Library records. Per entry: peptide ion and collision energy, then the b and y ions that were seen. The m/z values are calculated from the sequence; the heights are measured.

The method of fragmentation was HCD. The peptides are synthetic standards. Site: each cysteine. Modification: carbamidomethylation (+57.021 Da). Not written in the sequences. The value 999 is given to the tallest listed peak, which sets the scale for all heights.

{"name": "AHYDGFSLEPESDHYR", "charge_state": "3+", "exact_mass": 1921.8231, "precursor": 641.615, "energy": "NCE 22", "m_z": [175.12, 209.10, 238.12, 338.18, 339.15, 372.17, 389.66, 403.68, 446.20, 452.20, 475.24, 487.19, 510.72, 516.72, 544.22, 559.25, 573.26, 590.27, 616.78, 623.77, 677.30, 690.31, 691.28, 718.83, 776.34, 778.32, 793.33, 806.34, 857.87, 874.86, 891.40, 903.40, 1020.44, 1032.44, 1145.52], "rel": [18, 289, 19, 28, 20, 73, 35, 5, 40, 999, 34, 28, 97, 58, 8, 7, 32, 18, 32, 8, 78, 10, 83, 52, 98, 188, 12, 47, 403, 9, 158, 694, 287, 64, 13], "assignment": ["y1", "b2", "y3²⁺", "y2", "y5²⁺", "b3", "b7²⁺", "y6²⁺", "b8²⁺", "y7²⁺", "y3", "b4", "b9²⁺", "y8²⁺", "b5", "b10²⁺", "y9²⁺", "y4", "y10²⁺", "b11²⁺", "y5", "y11²⁺", "b6", "y12²⁺", "y13²⁺", "b7", "b14²⁺", "y6", "y14²⁺", "b15²⁺", "b8", "y7", "b9", "y8", "y9"]}

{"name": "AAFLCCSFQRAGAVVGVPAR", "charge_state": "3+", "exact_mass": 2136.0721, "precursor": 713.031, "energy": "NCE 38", "m_z": [143.08, 175.12, 290.15, 343.21, 499.30, 526.82, 590.85, 598.37, 664.38, 697.44, 707.90, 787.91, 825.49, 867.93, 896.53, 924.47, 998.01], "rel": [129, 638, 351, 201, 315, 84, 80, 238, 140, 100, 266, 671, 138, 999, 138, 538, 176], "assignment": ["b2", "y1", "b3", "y3", "y5", "y11²⁺", "y12²⁺", "y6", "y13²⁺", "y7", "y14²⁺", "y15²⁺", "y9", "y16²⁺", "y10", "y17²⁺", "y18²⁺"]}

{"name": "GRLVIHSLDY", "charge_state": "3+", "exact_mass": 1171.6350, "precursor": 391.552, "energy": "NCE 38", "m_z": [182.08, 214.13, 270.19, 297.11, 327.21, 338.72, 382.23, 426.28, 496.29, 539.37, 676.43, 763.46], "rel": [522, 89, 15, 15, 84, 382, 259, 295, 40, 999, 64, 18], "assignment": ["y1", "b2", "b5²⁺", "y2", "b3", "b6²⁺", "b7²⁺", "b4", "b9²⁺", "b5", "b6", "b7"]}

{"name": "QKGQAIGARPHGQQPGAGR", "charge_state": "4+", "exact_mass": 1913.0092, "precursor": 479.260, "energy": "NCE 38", "m_z": [175.12, 229.13, 232.14, 303.18, 314.18, 360.20, 401.22, 443.91, 457.25, 502.75, 585.31, 601.33, 644.83, 665.36, 701.38, 729.39, 736.90, 770.39, 829.44, 1004.50, 1657.86], "rel": [106, 182, 40, 61, 37, 328, 71, 41, 999, 20, 60, 106, 316, 31, 101, 34, 119, 34, 43, 47, 20], "assignment": ["y1", "y5²⁺", "y2", "y3", "b3", "y4", "b12³⁺", "b13³⁺", "y5", "y10²⁺", "y6", "b12²⁺", "y13²⁺", "b13²⁺", "y14²⁺", "b14²⁺", "y15²⁺", "y8", "y17²⁺", "y10", "y17"]}

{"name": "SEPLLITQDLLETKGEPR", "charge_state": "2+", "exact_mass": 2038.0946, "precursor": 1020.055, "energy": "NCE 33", "m_z": [175.12, 272.17, 314.13, 427.22, 540.30, 687.38, 816.42, 912.02, 929.51, 1042.59, 1157.62, 1285.67, 1386.72, 1499.81, 1612.89], "rel": [456, 375, 181, 221, 267, 176, 170, 231, 222, 301, 203, 158, 999, 605, 148], "assignment": ["y1", "y2", "b3", "b4", "b5", "y6", "y7", "y16²⁺", "y8", "y9", "y10", "y11", "y12", "y13", "y14"]}

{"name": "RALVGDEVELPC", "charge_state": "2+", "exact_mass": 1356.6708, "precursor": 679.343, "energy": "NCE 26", "m_z": [179.05, 276.10, 389.19, 485.25, 612.35, 741.39, 840.46, 969.50, 1082.58], "rel": [68, 999, 68, 32, 35, 42, 42, 290, 791], "assignment": ["y1", "y2", "y3", "b9²⁺", "b6", "b7", "b8", "b9", "b10"]}

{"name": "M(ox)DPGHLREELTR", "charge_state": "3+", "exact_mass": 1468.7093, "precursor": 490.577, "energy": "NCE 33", "m_z": [175.12, 263.07, 276.17, 360.12, 389.25, 402.22, 417.14, 458.76, 518.29, 527.29, 541.24, 555.80, 604.33, 647.34, 661.84, 916.52], "rel": [36, 70, 5, 3, 20, 21, 2, 57, 15, 81, 2, 211, 999, 15, 33, 2], "assignment": ["y1", "b2", "y2", "b3", "y3", "y6²⁺", "b4", "y7²⁺", "y4", "y8²⁺", "b9²⁺", "y9²⁺", "y10²⁺", "y5", "y11²⁺", "y7"]}

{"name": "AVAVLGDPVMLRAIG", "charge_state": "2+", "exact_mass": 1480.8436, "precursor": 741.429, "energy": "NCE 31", "m_z": [171.11, 189.12, 242.15, 260.16, 341.22, 416.26, 428.76, 454.30, 486.27, 511.32, 529.35, 571.32, 611.85, 620.86, 626.35, 660.39, 723.40, 759.45, 822.47, 856.51, 953.51, 971.53, 1028.56, 1066.60, 1141.64, 1222.70, 1240.71, 1293.73, 1311.75], "rel": [322, 11, 760, 4, 432, 73, 56, 83, 6, 14, 55, 11, 5, 11, 25, 74, 7, 28, 8, 999, 60, 137, 626, 19, 411, 8, 67, 9, 61], "assignment": ["b2", "y2", "b3", "y3", "b4", "y4", "y8²⁺", "b5", "y9²⁺", "b6", "y5", "y11²⁺", "b12²⁺", "y12²⁺", "b7", "y6", "b8", "y7", "b9", "y8", "b10", "y9", "y10", "b11", "y11", "b12", "y12", "b13", "y13"]}

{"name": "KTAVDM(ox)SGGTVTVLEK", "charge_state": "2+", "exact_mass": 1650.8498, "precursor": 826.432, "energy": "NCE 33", "m_z": [147.11, 230.15, 276.16, 301.19, 389.24, 400.26, 482.72, 488.31, 515.28, 532.26, 582.78, 589.36, 662.32, 676.34, 688.42, 749.35, 753.38, 762.38, 789.47, 846.49, 863.39, 903.51, 964.44, 990.55, 1063.51, 1137.58, 1164.56, 1252.61, 1263.62, 1351.68, 1376.71, 1422.71, 1505.75, 1523.76], "rel": [728, 213, 602, 134, 999, 263, 88, 337, 423, 49, 342, 434, 97, 45, 115, 91, 70, 91, 62, 104, 88, 364, 179, 434, 170, 296, 306, 399, 282, 100, 121, 172, 115, 103], "assignment": ["y1", "b2", "y2", "b3", "y3", "b4", "b10²⁺", "y4", "b5", "b11²⁺", "b12²⁺", "y5", "b6", "y13²⁺", "y6", "b7", "b15²⁺", "y15²⁺", "y7", "y8", "b9", "y9", "b10", "y10", "b11", "y11", "b12", "y12", "b13", "y13", "b14", "y14", "b15", "y15"]}

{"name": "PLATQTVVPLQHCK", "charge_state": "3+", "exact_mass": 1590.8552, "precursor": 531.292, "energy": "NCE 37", "m_z": [147.11, 211.14, 282.18, 307.14, 383.23, 391.70, 444.20, 511.29, 572.26, 612.34, 685.35, 711.40, 782.40, 881.47], "rel": [527, 254, 210, 262, 146, 302, 386, 180, 106, 217, 150, 118, 999, 215], "assignment": ["y1", "b2", "b3", "y2", "b4", "y6²⁺", "y3", "b5", "y4", "b6", "y5", "b7", "y6", "y7"]}

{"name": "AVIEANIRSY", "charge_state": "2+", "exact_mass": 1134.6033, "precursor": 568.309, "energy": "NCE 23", "m_z": [171.11, 182.08, 269.11, 284.20, 413.24, 425.21, 434.26, 483.26, 484.28, 532.79, 538.30, 598.32, 652.34, 711.40, 723.38, 852.42, 867.50, 965.51], "rel": [372, 662, 999, 202, 154, 205, 27, 937, 80, 47, 101, 43, 310, 57, 579, 827, 127, 606], "assignment": ["b2", "y1", "y2", "b3", "b4", "y3", "b8²⁺", "y8²⁺", "b5", "y9²⁺", "y4", "b6", "y5", "b7", "y6", "y7", "b8", "y8"]}

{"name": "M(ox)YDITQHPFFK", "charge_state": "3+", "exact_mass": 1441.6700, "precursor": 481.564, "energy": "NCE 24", "m_z": [147.11, 269.65, 294.18, 311.11, 338.18, 402.21, 426.13, 441.25, 452.74, 509.28, 538.30, 539.22, 566.79, 640.26, 648.32, 675.36, 768.32, 803.42, 904.47], "rel": [151, 82, 122, 137, 127, 51, 137, 55, 680, 490, 779, 64, 999, 23, 417, 206, 51, 83, 174], "assignment": ["y1", "y4²⁺", "y2", "b2", "y5²⁺", "y6²⁺", "b3", "y3", "y7²⁺", "y8²⁺", "y4", "b4", "y9²⁺", "b5", "y10²⁺", "y5", "b6", "y6", "y7"]}

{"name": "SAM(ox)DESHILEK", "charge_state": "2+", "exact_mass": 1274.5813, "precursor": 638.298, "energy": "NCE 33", "m_z": [147.11, 159.08, 276.16, 306.11, 389.24, 502.32, 559.26, 594.78, 639.38, 726.41, 774.27, 855.46, 887.36, 970.48, 1000.44, 1117.52, 1129.48], "rel": [999, 541, 551, 131, 459, 223, 849, 235, 122, 358, 153, 242, 189, 522, 121, 144, 92], "assignment": ["y1", "b2", "y2", "b3", "y3", "y4", "y9²⁺", "y10²⁺", "y5", "y6", "b7", "y7", "b8", "y8", "b9", "y9", "b10"]}